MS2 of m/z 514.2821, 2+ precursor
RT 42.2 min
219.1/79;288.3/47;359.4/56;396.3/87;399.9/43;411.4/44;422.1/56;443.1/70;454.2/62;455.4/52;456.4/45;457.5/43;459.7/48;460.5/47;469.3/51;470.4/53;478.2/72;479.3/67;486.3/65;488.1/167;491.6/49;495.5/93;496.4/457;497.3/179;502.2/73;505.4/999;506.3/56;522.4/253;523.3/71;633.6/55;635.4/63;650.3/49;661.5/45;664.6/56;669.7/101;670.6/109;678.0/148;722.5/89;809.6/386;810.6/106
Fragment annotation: 359.4 [y3 +ALR] | 522.4 [y4 +Y] | 635.4 [y5 +I] | 722.5 [y6 +S] | 809.6 [y7 +S] | 219.1 [b2 +FA] | 396.3 [y7-H2O 2+] | 505.4 [parent-H2O 2+] | 523.3 [y4 M+1] | 810.6 [y7 M+1]
Leading candidate: FASSIYALR, probability 0.99
Mass error: -0.2 ppm
Explained intensity: 47%
Bonds covered: 5 of 8
Neutral mass: 1026.550 Da
Residues the ladder does not order: F1-A2, A7-R9

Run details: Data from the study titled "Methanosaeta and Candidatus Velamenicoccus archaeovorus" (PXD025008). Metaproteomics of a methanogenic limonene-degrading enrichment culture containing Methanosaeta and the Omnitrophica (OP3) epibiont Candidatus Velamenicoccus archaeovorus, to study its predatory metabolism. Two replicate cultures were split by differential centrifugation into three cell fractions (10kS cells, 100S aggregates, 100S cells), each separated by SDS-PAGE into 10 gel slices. Sample details: run type: fraction series; organism: Methanosaeta and Candidatus Velamenicoccus archaeovorus (enrichment culture); material: cells; medium: methanogenic medium with limonene as carbon source; fraction: gel slice 02. Enzymatic digestion was performed using trypsin. The instrument in this experiment was LTQ Orbitrap Velos; ions were fragmented by CID. Fragments were measured at unit resolution, so match them within 0.5 m/z.